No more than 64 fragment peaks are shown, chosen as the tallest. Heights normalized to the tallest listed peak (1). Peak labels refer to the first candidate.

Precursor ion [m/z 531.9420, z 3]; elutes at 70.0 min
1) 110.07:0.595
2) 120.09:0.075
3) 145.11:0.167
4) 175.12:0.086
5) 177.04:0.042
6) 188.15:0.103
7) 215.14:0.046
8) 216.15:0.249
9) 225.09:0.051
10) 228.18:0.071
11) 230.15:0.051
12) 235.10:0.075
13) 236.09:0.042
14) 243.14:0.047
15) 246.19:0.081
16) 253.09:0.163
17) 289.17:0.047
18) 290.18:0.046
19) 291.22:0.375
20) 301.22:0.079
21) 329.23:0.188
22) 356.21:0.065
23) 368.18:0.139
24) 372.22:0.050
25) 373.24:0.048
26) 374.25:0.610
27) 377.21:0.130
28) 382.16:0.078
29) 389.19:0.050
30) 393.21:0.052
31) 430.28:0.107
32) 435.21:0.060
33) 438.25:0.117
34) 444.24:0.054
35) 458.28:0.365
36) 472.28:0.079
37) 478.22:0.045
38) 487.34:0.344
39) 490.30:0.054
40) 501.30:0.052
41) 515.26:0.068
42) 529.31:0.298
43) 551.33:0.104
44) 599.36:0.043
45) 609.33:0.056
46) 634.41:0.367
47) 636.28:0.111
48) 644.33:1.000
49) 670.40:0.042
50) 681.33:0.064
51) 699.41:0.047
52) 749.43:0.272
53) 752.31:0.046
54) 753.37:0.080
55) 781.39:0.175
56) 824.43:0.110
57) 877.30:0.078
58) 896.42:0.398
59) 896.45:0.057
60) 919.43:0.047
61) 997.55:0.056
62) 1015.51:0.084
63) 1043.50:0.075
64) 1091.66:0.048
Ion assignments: 110.07 (imm. H), 145.11 (tag ion), 188.15 (a1), 216.15 (b1), 253.09 (internal-DH), 291.22 (y1), 329.23 (b2), 374.25 (y2-CH4SO), 430.28 (a3), 438.25 (y2), 458.28 (b3), 487.34 (y3-CH4SO), 529.31 (b4), 551.33 (y3), 644.33 (b5), 681.33 (y10-NH3 2+), 749.43 (y5-CH4SO), 781.39 (b6), 896.42 (b7), 1043.50 (b8)
Assignment: (itraq4)-ALEADHDFLM(ox)K(itraq4)
Match confidence: firm
Mods: an iTRAQ 4-plex tag on the N-terminus, oxidation on M10 and an iTRAQ 4-plex tag on K11 | Mass error: -4.4 ppm | Matched intensity: 65% | Residues whose order the peaks leave open: none

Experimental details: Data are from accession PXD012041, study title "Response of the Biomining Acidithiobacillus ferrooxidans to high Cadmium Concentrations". The sample comes from Acidithiobacillus ferrooxidans ATCC 53993. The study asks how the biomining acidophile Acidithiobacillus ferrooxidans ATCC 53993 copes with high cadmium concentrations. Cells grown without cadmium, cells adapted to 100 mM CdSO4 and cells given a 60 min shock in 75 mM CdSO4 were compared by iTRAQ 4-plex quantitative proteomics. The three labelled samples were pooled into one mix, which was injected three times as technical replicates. The sample: strain: ATCC 53993; material: cells; itraq mix: control (114), adapted to 100 mM CdSO4 (115), 60 min shock in 75 mM CdSO4 (116). Digest: trypsin. MS instrument: TripleTOF 5600.